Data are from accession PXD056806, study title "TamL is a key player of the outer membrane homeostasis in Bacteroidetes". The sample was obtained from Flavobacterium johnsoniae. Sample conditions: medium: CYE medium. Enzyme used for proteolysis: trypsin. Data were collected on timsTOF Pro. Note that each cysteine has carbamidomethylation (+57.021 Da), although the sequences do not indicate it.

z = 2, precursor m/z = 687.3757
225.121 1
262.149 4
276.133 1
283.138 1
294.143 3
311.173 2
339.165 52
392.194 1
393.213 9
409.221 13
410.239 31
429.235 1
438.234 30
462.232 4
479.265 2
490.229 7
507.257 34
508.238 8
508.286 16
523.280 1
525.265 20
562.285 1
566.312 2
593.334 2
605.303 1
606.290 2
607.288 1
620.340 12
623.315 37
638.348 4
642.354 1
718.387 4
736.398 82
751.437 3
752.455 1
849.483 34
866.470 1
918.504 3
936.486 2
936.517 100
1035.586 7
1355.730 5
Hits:
1) (pyro)-QLNVSILDVFSR | 99%
Mods: cyclisation to pyroglutamate on the N-terminus
Monoisotopic mass: 1372.7351 Da
Mass error: +1.3 ppm
Share of listed intensity explained: 93%
From protein: ATP-dependent Clp protease proteolytic subunit (clpP, A0A1M6RHV8)
Residues: 43-54
Organism: Flavobacterium johnsoniae
Interpreted peaks:
mz,ion
262.149,y2
409.221,y3
508.286,y4
623.315,y5
736.398,y6
849.483,y7
936.517,y8
1035.586,y9
225.121,b2
339.165,b3
438.234,b4
525.265,b5
638.348,b6
751.437,b7
866.470,b8
392.194,y3-NH3
605.303,y5-H2O
606.290,y5-NH3
718.387,y6-H2O
918.504,y8-H2O
566.312,y10-H2O^2
507.257,b5-H2O
508.238,b5-NH3
620.340,b6-H2O
311.173,a3
410.239,a4
429.235,SILD internal
607.288,y5-NH3+i